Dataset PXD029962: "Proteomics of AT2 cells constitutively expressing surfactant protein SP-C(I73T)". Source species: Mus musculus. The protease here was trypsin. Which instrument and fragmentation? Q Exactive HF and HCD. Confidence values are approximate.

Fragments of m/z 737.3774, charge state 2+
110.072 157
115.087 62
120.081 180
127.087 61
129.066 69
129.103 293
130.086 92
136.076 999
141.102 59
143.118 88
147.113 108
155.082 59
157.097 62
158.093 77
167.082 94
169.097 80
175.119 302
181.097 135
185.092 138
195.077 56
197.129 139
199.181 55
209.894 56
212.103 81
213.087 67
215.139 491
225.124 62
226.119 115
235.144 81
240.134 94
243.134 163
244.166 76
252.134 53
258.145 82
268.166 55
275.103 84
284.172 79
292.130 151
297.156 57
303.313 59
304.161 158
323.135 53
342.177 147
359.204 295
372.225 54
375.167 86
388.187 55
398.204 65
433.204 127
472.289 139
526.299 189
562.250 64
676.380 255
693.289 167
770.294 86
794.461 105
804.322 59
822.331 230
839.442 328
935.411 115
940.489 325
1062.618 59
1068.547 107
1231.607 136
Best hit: EIYQTYGFLPSR (secure)
PTMs: none | Chemical formula: C69H100N16O20 | Monoisotopic mass: 1472.7300 Da | Precursor mass error: +7.0 ppm | Bond coverage: 8 of 11 | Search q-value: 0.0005 | Precursor neutral mass: 1472.740 Da
Identified fragments:
110.072 157 none
115.087 62 none
120.081 180 F immonium
127.087 61 none
129.066 69 none
129.103 293 none
130.086 92 none
136.076 999 Y immonium
141.102 59 none
143.118 88 none
147.113 108 none
155.082 59 none
157.097 62 internal PS-CO
158.093 77 y_1-NH3
167.082 94 internal PS-H2O
169.097 80 none
175.119 302 y_1
181.097 135 none
185.092 138 internal PS
195.077 56 none
197.129 139 none
199.181 55 none
209.894 56 none
212.103 81 none
213.087 67 none
215.139 491 a_2
225.124 62 b_2-H2O
226.119 115 none
235.144 81 none
240.134 94 none
243.134 163 b_2
244.166 76 none
252.134 53 none
258.145 82 none
268.166 55 none
275.103 84 none
284.172 79 none
292.130 151 internal YQ
297.156 57 none
303.313 59 none
304.161 158 none
323.135 53 none
342.177 147 y_3-NH3
359.204 295 y_3
372.225 54 none
375.167 86 none
388.187 55 b_3-H2O
398.204 65 none
433.204 127 none
472.289 139 y_4
526.299 189 none
562.250 64 none
676.380 255 y_6
693.289 167 none
770.294 86 none
794.461 105 none
804.322 59 none
822.331 230 none
839.442 328 y_7
935.411 115 none
940.489 325 y_8
1062.618 59 none
1068.547 107 y_9
1231.607 136 y_10